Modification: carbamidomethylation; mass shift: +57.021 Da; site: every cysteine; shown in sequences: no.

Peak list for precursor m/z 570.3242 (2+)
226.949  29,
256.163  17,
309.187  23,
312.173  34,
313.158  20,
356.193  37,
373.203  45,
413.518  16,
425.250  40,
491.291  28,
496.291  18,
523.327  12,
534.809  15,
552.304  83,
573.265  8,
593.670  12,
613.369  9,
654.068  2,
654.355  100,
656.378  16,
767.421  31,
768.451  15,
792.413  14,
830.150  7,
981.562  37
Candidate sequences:
  ASK(hib)LTGAIVGH (0.90)
Mass error: -0.7 ppm
Explained intensity: 47%
Bonds covered: 7 of 10
Source protein: Probable D-lactate dehydrogenase, mitochondrial (Ldhd, Q7TNG8)
Position in protein: 388-398
Peptide ends: one end was not made by the enzyme
Order not shown by the fragments: T5-G6, V9-H11
Labelled peaks: 312.173 (y(3)), 373.203 (b(3)), 425.250 (y(4)), 491.291 (y(9)^2), 496.291 (y(5)), 534.809 (y(10)^2), 654.355 (y(7)), 981.562 (y(9))

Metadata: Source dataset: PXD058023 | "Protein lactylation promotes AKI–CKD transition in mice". Source organism: Mus musculus. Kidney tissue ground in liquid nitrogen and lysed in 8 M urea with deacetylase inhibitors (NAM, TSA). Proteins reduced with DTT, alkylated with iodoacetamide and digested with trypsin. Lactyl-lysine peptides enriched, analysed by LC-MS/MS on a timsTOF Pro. The sample: material: kidney. Protease used: trypsin. MS/MS acquired on timsTOF Pro. Where isotope peaks gave a fragment's charge, it was converted to its singly charged m/z.